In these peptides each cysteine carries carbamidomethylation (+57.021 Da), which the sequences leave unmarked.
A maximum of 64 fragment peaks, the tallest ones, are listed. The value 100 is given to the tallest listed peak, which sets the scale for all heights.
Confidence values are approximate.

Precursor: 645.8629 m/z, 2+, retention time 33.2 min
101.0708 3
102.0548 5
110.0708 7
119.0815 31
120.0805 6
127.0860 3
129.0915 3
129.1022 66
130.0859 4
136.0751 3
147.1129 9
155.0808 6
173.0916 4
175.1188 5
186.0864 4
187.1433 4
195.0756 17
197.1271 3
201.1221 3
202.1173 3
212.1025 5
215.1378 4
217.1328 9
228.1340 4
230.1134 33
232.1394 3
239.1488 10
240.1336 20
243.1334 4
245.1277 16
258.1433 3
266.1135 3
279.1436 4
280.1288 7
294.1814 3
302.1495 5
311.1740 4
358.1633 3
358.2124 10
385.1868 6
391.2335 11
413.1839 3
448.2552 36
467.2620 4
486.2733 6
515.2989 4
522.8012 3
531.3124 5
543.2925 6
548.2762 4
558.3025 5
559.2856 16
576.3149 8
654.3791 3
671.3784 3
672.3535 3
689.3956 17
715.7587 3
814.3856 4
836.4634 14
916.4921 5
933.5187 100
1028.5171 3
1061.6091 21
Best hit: TQKPFLQGPFK
Chance of being right: 99%
Close rivals: none in contention
PTMs: none
Molecular formula: C62H95N15O15
Precursor error: -1.5 ppm
Share of listed intensity explained: 69%
Backbone bonds with an ion: 9 of 10
Observed mass: 1289.711 Da
Residues the ladder does not order: T1-Q2
Fragment annotation: 101.0708 (imm(Q)) | 120.0805 (imm(F)) | 127.0860 (internal-GP-CO) | 129.1022 (y1-H2O) | 130.0859 (y1-NH3) | 147.1129 (y1) | 155.0808 (internal-GP) | 186.0864 (internal-QG) | 202.1173 (a2) | 212.1025 (b2-H2O) | 217.1328 (internal-PF-CO) | 230.1134 (b2) | 245.1277 (internal-PF) | 294.1814 (y2) | 302.1495 (internal-GPF) | 358.2124 (b3) | 391.2335 (y3) | 448.2552 (y4) | 467.2620 (y8(2+)) | 486.2733 (internal-PFLQ) | 522.8012 (y9-NH3(2+)) | 531.3124 (y9(2+)) | 543.2925 (internal-PFLQG) | 559.2856 (y5-NH3) | 576.3149 (y5) | 689.3956 (y6) | 836.4634 (y7) | 916.4921 (y8-NH3) | 933.5187 (y8) | 1061.6091 (y9)

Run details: Conditions of this sample: run type: standard. Spectra were acquired by HCD fragmentation. Origin: chemical peptide synthesis.